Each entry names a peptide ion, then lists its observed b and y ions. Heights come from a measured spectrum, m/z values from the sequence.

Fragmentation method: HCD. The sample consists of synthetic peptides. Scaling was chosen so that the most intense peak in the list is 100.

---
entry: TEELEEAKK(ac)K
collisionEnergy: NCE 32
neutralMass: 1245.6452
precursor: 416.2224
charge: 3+
mz: [147.113, 223.160, 231.098, 258.679, 317.218, 323.200, 360.140, 387.721, 444.263, 445.313, 473.224, 508.785, 516.350, 573.306, 645.393, 774.436, 887.520, 1016.562]
intensity: [24, 2, 92, 29, 100, 12, 13, 41, 84, 49, 3, 46, 85, 22, 84, 88, 23, 1]
ann: ["y1", "y3^2", "b2", "y4^2", "y2", "y5^2", "b3", "y6^2", "y7^2", "y3", "b4", "y8^2", "y4", "y9^2", "y5", "y6", "y7", "y8"]

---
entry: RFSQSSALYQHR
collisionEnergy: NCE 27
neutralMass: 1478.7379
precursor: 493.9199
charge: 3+
mz: [156.593, 175.119, 220.622, 260.137, 302.154, 303.653, 304.177, 312.178, 358.696, 382.688, 391.209, 394.214, 437.730, 439.230, 440.236, 481.246, 519.267, 603.300, 606.299, 653.320, 662.326, 693.331, 716.384, 764.369, 787.421, 874.453, 877.453, 961.485, 1040.516, 1168.575]
intensity: [2, 10, 2, 4, 21, 3, 2, 17, 24, 4, 4, 12, 8, 2, 39, 2, 18, 100, 14, 2, 2, 20, 45, 70, 26, 9, 33, 5, 4, 2]
ann: ["y2^2", "y1", "y3^2", "b4^2", "y4^2", "b5^2", "b2", "y2", "y5^2", "b7^2", "b3", "y6^2", "y7^2", "b8^2", "y3", "y8^2", "b4", "y4", "b5", "b11^2", "y11^2", "b6", "y5", "b7", "y6", "y7", "b8", "y8", "b9", "b10"]

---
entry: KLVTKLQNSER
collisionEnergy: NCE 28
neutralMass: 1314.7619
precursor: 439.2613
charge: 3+
mz: [175.119, 242.186, 341.255, 373.693, 391.194, 437.741, 442.302, 488.265, 505.237, 506.811, 537.799, 570.397, 594.341, 633.295, 746.379, 874.474, 975.522]
intensity: [6, 5, 2, 2, 6, 28, 7, 53, 23, 2, 80, 3, 100, 34, 38, 12, 18]
ann: ["y1", "b2", "b3", "y6^2", "y3", "y7^2", "b4", "y8^2", "y4", "b9^2", "y9^2", "b5", "y10^2", "y5", "y6", "y7", "y8"]

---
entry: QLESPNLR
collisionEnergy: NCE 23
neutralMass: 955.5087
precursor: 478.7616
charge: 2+
mz: [175.119, 242.150, 250.153, 288.203, 293.669, 358.190, 371.193, 402.246, 414.732, 458.225, 499.299, 586.331, 715.373, 828.457]
intensity: [6, 17, 14, 4, 11, 5, 6, 4, 1, 1, 100, 62, 69, 6]
ann: ["y1", "b2", "y4^2", "y2", "y5^2", "y6^2", "b3", "y3", "y7^2", "b4", "y4", "y5", "y6", "y7"]

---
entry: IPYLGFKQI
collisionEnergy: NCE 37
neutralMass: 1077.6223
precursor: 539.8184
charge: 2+
mz: [132.102, 211.144, 260.160, 268.166, 353.218, 374.207, 388.255, 474.271, 483.276, 487.292, 535.324, 544.313, 592.345, 691.381, 705.429, 819.476, 868.493, 947.535, 965.545]
intensity: [22, 84, 44, 2, 12, 100, 82, 2, 32, 14, 16, 5, 75, 9, 72, 11, 49, 4, 22]
ann: ["y1", "b2", "y2", "y4^2", "y6^2", "b3", "y3", "b8^2", "y8^2", "b4", "y4", "b5", "y5", "b6", "y6", "b7", "y7", "b8", "y8"]

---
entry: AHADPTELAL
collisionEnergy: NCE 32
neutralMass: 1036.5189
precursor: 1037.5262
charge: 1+
mz: [203.139, 209.103, 280.140, 395.167, 492.220, 593.268, 643.366, 722.310, 758.393, 835.394, 906.432, 966.489]
intensity: [2, 58, 36, 100, 6, 11, 28, 47, 3, 58, 42, 6]
ann: ["y2", "b2", "b3", "b4", "b5", "b6", "y6", "b7", "y7", "b8", "b9", "y9"]

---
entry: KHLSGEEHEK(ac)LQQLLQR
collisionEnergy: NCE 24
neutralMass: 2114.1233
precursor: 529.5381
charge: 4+
mz: [175.119, 208.634, 265.176, 266.161, 303.178, 329.206, 393.235, 406.535, 416.262, 444.230, 486.916, 523.299, 529.346, 567.297, 609.299, 652.341, 657.404, 663.017, 665.841, 729.870, 793.900, 850.442, 868.950]
intensity: [6, 7, 5, 1, 26, 3, 3, 12, 100, 8, 40, 3, 67, 6, 57, 7, 37, 8, 87, 72, 69, 12, 1]
ann: ["y1", "y3^2", "y4^2", "b2", "y2", "y5^2", "y6^2", "b10^3", "y3", "b11^3", "b12^3", "b5", "y4", "b14^3", "b10^2", "b6", "y5", "y16^3", "b11^2", "b12^2", "b13^2", "b14^2", "y14^2"]

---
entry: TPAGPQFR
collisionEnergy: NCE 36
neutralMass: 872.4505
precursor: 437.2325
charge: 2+
mz: [175.119, 199.108, 270.145, 274.153, 302.664, 322.187, 386.709, 450.246, 547.299, 604.320, 675.357, 772.410]
intensity: [15, 14, 4, 8, 2, 6, 14, 5, 22, 73, 100, 12]
ann: ["y1", "b2", "b3", "y4^2", "y5^2", "y2", "y7^2", "y3", "y4", "y5", "y6", "y7"]

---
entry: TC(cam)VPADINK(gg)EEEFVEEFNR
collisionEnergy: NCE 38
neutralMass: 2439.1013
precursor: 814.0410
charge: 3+
mz: [175.119, 262.086, 283.140, 289.162, 361.154, 436.230, 565.273, 694.315, 793.384, 940.452, 1069.495, 1198.537, 1327.580, 1569.718, 1683.761]
intensity: [24, 100, 3, 6, 8, 22, 29, 37, 30, 31, 26, 35, 34, 10, 13]
ann: ["y1", "b2", "y4^2", "y2", "b3", "y3", "y4", "y5", "y6", "y7", "y8", "y9", "y10", "y11", "y12"]

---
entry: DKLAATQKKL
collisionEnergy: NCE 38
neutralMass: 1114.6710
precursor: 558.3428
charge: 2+
mz: [244.129, 260.197, 357.213, 388.292, 428.250, 436.782, 492.795, 499.287, 500.829, 516.350, 617.398, 688.435, 728.394, 759.472, 856.489, 872.556]
intensity: [100, 67, 70, 36, 22, 6, 8, 8, 12, 8, 27, 34, 5, 100, 10, 71]
ann: ["b2", "y2", "b3", "y3", "b4", "y8^2", "b9^2", "b5", "y9^2", "y4", "y5", "y6", "b7", "y7", "b8", "y8"]

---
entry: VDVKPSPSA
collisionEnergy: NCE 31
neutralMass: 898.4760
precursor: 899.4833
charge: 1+
mz: [177.087, 215.103, 274.140, 314.171, 361.172, 442.266, 458.225, 539.319, 586.320, 626.351, 685.388, 800.415, 810.436]
intensity: [1, 11, 95, 17, 12, 7, 100, 11, 21, 23, 59, 2, 4]
ann: ["y2", "b2", "y3", "b3", "y4", "b4", "y5", "b5", "y6", "b6", "y7", "y8", "b8"]

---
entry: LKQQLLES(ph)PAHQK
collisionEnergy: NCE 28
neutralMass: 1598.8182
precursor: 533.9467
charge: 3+
mz: [147.113, 242.186, 275.171, 290.664, 306.197, 370.245, 374.163, 412.230, 483.267, 495.226, 498.303, 551.768, 580.320, 611.388, 679.827, 724.472, 727.364, 743.874, 747.319, 876.361, 989.445]
intensity: [52, 65, 27, 100, 29, 26, 16, 55, 20, 27, 46, 15, 60, 88, 21, 38, 14, 33, 37, 35, 21]
ann: ["y1", "b2", "y2", "y5^2", "b5^2", "b3", "y6^2", "y3", "y4", "y8^2", "b4", "y9^2", "y5", "b5", "y11^2", "b6", "b12^2", "y12^2", "y6", "y7", "y8"]